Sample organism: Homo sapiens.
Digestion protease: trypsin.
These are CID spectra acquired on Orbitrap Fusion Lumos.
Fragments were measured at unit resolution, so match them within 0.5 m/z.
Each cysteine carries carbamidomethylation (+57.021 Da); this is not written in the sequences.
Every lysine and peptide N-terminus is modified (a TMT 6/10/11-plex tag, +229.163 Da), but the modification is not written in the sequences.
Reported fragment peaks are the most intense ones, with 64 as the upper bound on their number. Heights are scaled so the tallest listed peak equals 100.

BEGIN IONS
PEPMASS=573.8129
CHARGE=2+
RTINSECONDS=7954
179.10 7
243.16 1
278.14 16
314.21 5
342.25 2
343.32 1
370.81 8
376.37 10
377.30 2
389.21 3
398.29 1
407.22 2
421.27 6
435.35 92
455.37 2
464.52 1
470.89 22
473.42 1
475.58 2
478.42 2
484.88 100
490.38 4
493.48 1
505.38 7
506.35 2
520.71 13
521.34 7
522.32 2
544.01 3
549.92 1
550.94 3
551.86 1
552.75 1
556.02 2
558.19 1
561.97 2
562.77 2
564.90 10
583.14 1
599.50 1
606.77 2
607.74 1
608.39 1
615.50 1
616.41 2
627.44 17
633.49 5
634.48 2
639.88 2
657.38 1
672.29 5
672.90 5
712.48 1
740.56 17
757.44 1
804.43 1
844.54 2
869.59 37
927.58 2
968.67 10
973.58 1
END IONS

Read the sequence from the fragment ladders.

The 2+ precursor at m/z 573.8129 corresponds to a neutral mass of 1145.611 Da.

y ladder, read from the C-terminal end, beginning with water plus a proton (19.018):
y1 179.10: +160.08 = C(+57.02)
y2 278.14: +99.04 = V
y3 407.22: +129.08 = E
Step from the last y ion to MH+: 739.40 = residues not identified by this step

Start at 1.007 (a proton) and follow the b series from the N-terminus:
b2 490.38: +489.37 = possibly E + M, or F + L/I, or L/I + M(+15.99), or P + Y, after taking off the terminal +229.16 (order not shown)
b3 627.44: +137.06 = H
b4 740.56: +113.12 = L/I
b5 869.59: +129.03 = E
b6 968.67: +99.08 = V
Gap between the last b ion and the whole peptide (MH+, less water): 159.94 = C(+57.02)

The steps fix (489.37 Da)HLEVC, where a mass stands for residues that they leave open. Mass does not tell L from I, so L stands for either.

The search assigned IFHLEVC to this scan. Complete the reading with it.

489.37 Da is [+229.1629]-IF, whose residues add up to 489.315.
Calculated mass 1145.611 Da; observed 1145.611 Da.

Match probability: 0.99
Identified fragments: 179.10 is y1, 278.14 is y2, 370.81 is b4^2, 389.21 is y3-H2O, 407.22 is y3, 435.35 is b5^2, 484.88 is b6^2, 490.38 is b2, 564.90 is precursor-H2O^2, 627.44 is b3, 740.56 is b4, 869.59 is b5, 968.67 is b6